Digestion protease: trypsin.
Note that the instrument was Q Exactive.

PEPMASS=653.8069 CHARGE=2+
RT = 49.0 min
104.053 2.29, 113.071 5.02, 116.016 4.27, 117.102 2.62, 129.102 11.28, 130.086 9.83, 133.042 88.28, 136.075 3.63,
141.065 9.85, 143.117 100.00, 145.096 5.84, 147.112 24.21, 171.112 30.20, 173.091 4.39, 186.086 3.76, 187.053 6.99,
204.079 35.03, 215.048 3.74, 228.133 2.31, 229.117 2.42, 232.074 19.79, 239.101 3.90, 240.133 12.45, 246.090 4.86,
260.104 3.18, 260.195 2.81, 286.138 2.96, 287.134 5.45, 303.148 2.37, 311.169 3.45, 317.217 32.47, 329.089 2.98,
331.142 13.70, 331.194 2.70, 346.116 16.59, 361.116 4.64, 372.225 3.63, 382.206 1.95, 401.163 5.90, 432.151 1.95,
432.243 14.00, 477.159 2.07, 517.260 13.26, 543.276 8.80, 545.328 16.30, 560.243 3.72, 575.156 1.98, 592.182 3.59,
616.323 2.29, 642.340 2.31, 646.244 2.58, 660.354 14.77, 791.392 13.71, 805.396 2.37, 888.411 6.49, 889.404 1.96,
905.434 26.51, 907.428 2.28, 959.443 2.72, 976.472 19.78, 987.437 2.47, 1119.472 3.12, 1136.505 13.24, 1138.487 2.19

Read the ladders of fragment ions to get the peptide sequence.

For precursor m/z 653.8069 and charge 2+: neutral mass 1305.599 Da.

The y-ion series, read from the C-terminus, with a start of 19.018 (water plus a proton):
y1 147.112: +128.094 = K
y2 260.195: +113.083 = L/I
y3 317.217: +57.022 = G
y4 432.243: +115.026 = D
y5 545.328: +113.085 = L/I
y6 660.354: +115.026 = D
y7 791.392: +131.038 = M
y8 905.434: +114.042 = N
y9 976.472: +71.038 = A
y10 1136.505: +160.033 = C(+57.02)
Last y -> MH+ (whole peptide): 170.10 = tentatively A + V, or G + L/I, order unknown

b ladder from the N-terminus, baseline proton = 1.007:
b2 171.112: +170.105 = tentatively A + V, or G + L/I, order unknown
b3 331.142: +160.030 = C(+57.02)

Partial sequence: [gap 170.105]C(cam)ANMDLDGLK. L = Leu or Ile.

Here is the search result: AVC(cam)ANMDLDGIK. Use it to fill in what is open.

AV weighs 170.106, for the gap of 170.105.
The whole peptide comes to 1305.606 Da, against 1305.599 measured.

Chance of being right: 0.99
Fragment ions:
m/z 143.12: a2
m/z 133.04: imm(C(cam))
m/z 204.08: C(cam)A-CO internal
m/z 317.22: y3
m/z 171.11: b2
m/z 905.43: y8
m/z 147.11: y1
m/z 232.07: C(cam)A internal
m/z 976.47: y9
m/z 346.12: C(cam)AN internal
m/z 545.33: y5
m/z 660.35: y6
m/z 432.24: y4
m/z 791.39: y7
m/z 331.14: b3
m/z 1136.51: y10
m/z 129.10: y1-H2O
m/z 130.09: y1-NH3
m/z 888.41: y8-NH3
m/z 401.16: DLDG internal
m/z 246.09: NM internal
m/z 361.12: NMD internal
m/z 186.09: AN internal
m/z 560.24: y10-NH3^2+
m/z 260.10: VC(cam) internal
m/z 1119.47: y10-NH3
m/z 286.14: LDG internal
m/z 260.20: y2
m/z 959.44: y9-NH3
m/z 229.12: DL internal
m/z 303.15: a3
m/z 642.34: y6-H2O
m/z 104.05: imm(M)
m/z 477.16: C(cam)ANM internal
m/z 432.15: ANMD internal